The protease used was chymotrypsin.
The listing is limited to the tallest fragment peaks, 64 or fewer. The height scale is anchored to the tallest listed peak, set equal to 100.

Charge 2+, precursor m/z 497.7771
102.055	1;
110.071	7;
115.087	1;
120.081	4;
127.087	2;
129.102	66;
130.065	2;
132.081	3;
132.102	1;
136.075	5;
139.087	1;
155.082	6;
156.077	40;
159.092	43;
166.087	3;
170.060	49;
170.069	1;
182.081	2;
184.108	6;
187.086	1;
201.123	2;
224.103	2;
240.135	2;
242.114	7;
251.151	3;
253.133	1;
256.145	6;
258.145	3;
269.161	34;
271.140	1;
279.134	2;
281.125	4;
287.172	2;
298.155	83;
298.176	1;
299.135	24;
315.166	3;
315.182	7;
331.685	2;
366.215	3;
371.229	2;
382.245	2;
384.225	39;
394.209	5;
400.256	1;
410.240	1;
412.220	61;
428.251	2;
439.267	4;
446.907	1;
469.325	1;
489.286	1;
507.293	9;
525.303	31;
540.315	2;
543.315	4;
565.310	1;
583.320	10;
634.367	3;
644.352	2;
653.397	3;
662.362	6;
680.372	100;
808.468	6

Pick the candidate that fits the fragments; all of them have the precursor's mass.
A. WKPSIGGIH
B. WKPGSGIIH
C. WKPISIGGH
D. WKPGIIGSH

The answer is B.

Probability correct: 99%
Interpreted peaks: 110.07 immonium H, 127.09 int. PG-28, 155.08 int. PG, 156.08 y1, 159.09 immonium W, 224.10 int. PGS-18, 240.14 int. SGI-18, 242.11 int. PGS, 251.15 y2-18, 258.15 int. SGI, 269.16 y2, 298.16 b2-17, 299.14 int. PGSG, 315.17 int. GSGI, 315.18 b2, 331.69 y7-18^2, 371.23 int. SGII, 382.25 y3, 412.22 int. PGSGI, 439.27 y4, 525.30 int. PGSGII, 565.31 y6-18, 583.32 y6, 662.36 y7-18, 680.37 y7, 808.47 y8